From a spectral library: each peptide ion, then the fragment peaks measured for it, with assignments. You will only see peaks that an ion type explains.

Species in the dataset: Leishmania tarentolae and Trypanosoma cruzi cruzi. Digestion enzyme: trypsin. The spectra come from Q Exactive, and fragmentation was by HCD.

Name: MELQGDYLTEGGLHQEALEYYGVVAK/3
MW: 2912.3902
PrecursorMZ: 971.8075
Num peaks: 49
200.139 2 y2-H2O
215.139 4 LT internal
218.150 16 y2
225.123 7 EL-H2O internal
233.095 39 a2
242.150 18 LQ internal
243.133 2 EL internal
261.090 100 b2
299.171 2 LQG internal
301.114 5 QGD internal
317.218 18 y3
320.160 2 YGV internal
336.122 5 GDY internal
353.182 4 ELQ-H2O internal
371.191 3 ELQ internal
374.174 23 b3
384.153 3 YYG internal
414.197 5 LQGD internal
416.287 4 y4
449.202 2 GDYL internal
473.308 12 y5
502.234 5 b4
559.256 2 b5
636.372 7 y6
674.281 3 b6
753.884 2 y13^2+
799.437 9 y7
867.447 4 y16^2+
928.477 8 y8
931.963 2 y17^2+
932.466 3 y17^2+ M+1
982.489 8 y18^2+
1039.035 6 y19^2+
1041.564 6 y9
1112.599 7 y10
1120.567 6 y20^2+
1178.079 3 y21^2+
1206.592 17 y22^2+
1241.638 7 y11
1261.614 2 y23-H2O^2+
1262.114 6 y23-NH3^2+
1270.620 3 y23^2+
1327.166 4 y24^2+
1352.676 2 y12-NH3
1369.703 10 y12
1506.762 9 y13
1733.889 6 y16
1862.937 3 y17
1963.967 3 y18
P(correct): 0.99

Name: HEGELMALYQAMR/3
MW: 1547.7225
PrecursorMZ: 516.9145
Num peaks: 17
110.071 27 H immonium
136.076 100 Y immonium
175.119 36 y1
267.111 13 b2
292.129 12 YQ internal
306.157 11 y2
377.196 23 y3
453.173 16 b4
488.227 13 y4-NH3
505.254 24 y4
566.257 34 b5
668.321 54 y5
697.299 22 b6
768.336 33 b7
781.402 12 y6
852.435 14 y7
881.417 14 b8
P(correct): 0.99

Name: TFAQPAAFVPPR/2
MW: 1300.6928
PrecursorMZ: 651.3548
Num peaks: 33
101.071 12 Q immonium
120.081 9 F immonium
141.102 2 PA-CO internal
169.097 4 PA internal
175.119 7 y1
191.118 1 FA-CO internal
200.103 9 AQ internal
219.113 3 FA internal
221.128 64 a2
240.134 5 PAA internal
249.123 54 b2
272.171 2 y2
302.150 2 b3-H2O
320.160 19 b3
347.171 3 FAQ internal
351.215 1 y3-H2O
352.198 8 y3-NH3
369.224 29 y3
387.202 5 PAAF internal
420.225 1 a4
427.747 7 y8^2+
430.205 2 b4-H2O
448.219 4 b4
468.293 6 y4
486.272 3 PAAFV internal
615.361 8 y5
686.399 8 y6
757.437 7 y7
854.488 100 y8
965.529 3 y9-NH3
982.547 7 y9
1036.552 3 y10-NH3
1053.584 17 y10
P(correct): 0.99

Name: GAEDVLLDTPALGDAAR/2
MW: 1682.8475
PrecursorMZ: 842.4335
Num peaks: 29
129.066 28 b2
175.119 18 y1
187.108 9 DV-CO internal
201.087 6 AE internal
213.159 10 VL internal
215.102 8 DV internal
227.066 6 ED-H2O internal
245.077 26 ED internal
246.155 6 y2
258.109 13 b3
317.193 32 y3
328.185 11 DVL internal
344.146 8 EDV internal
355.121 6 b4-H2O
373.135 52 b4
444.210 26 a5
454.191 8 b5-H2O
472.203 34 b5
489.241 16 y5
557.293 14 a6
567.281 8 b6-H2O
585.288 24 b6
770.416 87 y8
871.461 63 y9
968.474 13 y10-H2O
986.492 97 y10
1081.570 11 y11-H2O
1099.576 100 y11
1212.659 71 y12
P(correct): 0.99